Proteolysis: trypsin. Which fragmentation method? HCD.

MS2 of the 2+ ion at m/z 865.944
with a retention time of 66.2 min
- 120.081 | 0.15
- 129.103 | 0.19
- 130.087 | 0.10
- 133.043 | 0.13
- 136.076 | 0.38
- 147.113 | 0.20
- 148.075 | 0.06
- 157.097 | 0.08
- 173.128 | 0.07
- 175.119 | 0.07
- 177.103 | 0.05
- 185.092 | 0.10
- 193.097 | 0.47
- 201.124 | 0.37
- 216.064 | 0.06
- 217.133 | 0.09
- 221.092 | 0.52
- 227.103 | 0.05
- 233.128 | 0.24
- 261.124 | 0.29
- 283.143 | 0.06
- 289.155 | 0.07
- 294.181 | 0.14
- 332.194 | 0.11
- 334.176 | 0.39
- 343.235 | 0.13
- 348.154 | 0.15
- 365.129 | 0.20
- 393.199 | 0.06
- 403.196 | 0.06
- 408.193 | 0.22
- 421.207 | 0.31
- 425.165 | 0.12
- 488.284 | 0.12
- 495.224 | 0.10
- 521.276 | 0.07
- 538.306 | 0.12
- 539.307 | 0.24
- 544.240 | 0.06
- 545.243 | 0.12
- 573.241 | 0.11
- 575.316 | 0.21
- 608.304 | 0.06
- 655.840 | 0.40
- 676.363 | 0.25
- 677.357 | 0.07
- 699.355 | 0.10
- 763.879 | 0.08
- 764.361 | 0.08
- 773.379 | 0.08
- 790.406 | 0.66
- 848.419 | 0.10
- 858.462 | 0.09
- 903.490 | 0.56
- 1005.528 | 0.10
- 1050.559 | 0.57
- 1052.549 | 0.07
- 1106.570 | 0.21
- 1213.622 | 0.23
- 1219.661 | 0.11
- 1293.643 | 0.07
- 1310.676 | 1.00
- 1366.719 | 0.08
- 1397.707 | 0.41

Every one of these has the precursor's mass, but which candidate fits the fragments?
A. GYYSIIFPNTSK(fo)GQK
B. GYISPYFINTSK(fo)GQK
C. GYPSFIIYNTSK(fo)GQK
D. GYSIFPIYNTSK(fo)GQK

B, peptide GYISPYFINTSK(fo)GQK.

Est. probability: 85%
Interpreted peaks: 120.081 [immonium F]; 129.103 [y1-18]; 130.087 [y1-17]; 136.076 [immonium Y]; 147.113 [y1]; 157.097 [int. SP-28]; 173.128 [int. IS-28]; 185.092 [int. SP]; 193.097 [a2]; 201.124 [int. IS]; 221.092 [b2]; 233.128 [int. PY-28]; 261.124 [int. PY]; 332.194 [y3]; 334.176 [b3]; 348.154 [int. SPY]; 403.196 [b4-18]; 408.193 [int. PYF]; 421.207 [b4]; 488.284 [y4]; 495.224 [int. SPYF]; 521.276 [int. PYFI]; 575.316 [y5]; 655.840 [y11^2+]; 676.363 [y6]; 699.355 [y12^2+]; 773.379 [y7-17]; 790.406 [y7]; 903.490 [y8]; 1050.559 [y9]; 1213.622 [y10]; 1293.643 [y11-17]; 1310.676 [y11]; 1397.707 [y12]